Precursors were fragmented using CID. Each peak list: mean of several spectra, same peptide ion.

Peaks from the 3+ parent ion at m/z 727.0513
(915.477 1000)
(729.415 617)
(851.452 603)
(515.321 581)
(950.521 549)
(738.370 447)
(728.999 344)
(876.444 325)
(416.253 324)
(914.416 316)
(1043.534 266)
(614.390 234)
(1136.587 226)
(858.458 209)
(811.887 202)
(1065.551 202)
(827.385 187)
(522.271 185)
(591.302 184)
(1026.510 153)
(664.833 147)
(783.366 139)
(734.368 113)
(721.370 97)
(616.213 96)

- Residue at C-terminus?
  Arginine (R)

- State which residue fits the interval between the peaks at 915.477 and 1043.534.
  A gap of 128.057 fits glutamine (Q), residue mass 128.059.

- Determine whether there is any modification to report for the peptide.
  Yes: deamidation on N9.

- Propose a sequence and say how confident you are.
  KLYGEFLVN[Deamidated]AQGEDVVAGIR
Probability: 0.99

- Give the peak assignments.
  416.25 y(4)
515.32 y(5)
522.27 y(10)++
591.30 b(5)
614.39 y(6)
664.83 y(13)++
721.37 y(14)++
729.42 y(7)
738.37 b(6)
783.37 b(14)++
851.45 b(7)
858.46 y(8)
915.48 y(9)
950.52 b(8)
1026.51 y(10)-NH3
1043.53 y(10)
1065.55 b(9)
1136.59 b(10)

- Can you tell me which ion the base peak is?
  The ion y(9) gives the peak at m/z 915.477; it corresponds to the last 9 residues (GEDVVAGIR), charge 1+.

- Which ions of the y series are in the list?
  y4, y5, y6, y7, y8, y9, y10, y13 and y14.